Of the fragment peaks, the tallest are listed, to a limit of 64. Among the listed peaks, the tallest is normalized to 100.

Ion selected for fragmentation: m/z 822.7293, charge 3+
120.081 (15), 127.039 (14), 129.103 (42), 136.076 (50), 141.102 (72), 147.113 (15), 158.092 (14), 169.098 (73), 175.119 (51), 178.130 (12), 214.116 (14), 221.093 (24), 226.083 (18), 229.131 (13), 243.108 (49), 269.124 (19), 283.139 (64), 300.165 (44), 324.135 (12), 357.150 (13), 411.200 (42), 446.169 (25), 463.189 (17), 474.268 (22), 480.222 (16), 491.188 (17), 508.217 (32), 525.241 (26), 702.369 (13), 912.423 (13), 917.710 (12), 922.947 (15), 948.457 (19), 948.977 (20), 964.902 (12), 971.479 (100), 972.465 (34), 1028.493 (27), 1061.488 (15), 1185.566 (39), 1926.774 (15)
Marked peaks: 175.119 -> y1 | 474.268 -> y4 | 702.369 -> y6 | 1185.566 -> y10 | 922.947 -> y16++ | 971.479 -> y17++ | 1028.493 -> y18++ | 169.098 -> b2 | 283.139 -> b3 | 411.200 -> b4 | 525.241 -> b5 | 158.092 -> y1-NH3 | 229.131 -> y2-NH3 | 508.217 -> b5-NH3 | 141.102 -> a2 | 243.108 -> int(NQ) | 269.124 -> int(NPG) | 357.150 -> int(NQN) | 120.081 -> immonium F
Top candidate: PANQNPGNFANRPQEEVES(+27.99)IAR 40%

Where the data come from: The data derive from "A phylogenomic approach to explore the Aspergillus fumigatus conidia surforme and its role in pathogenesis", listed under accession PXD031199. Sample details: material: conidial surface peptides (trypsin shaving); medium: potato dextrose agar. The protein sample was treated with trypsin for digestion. Acquisition was done on Q Exactive HF.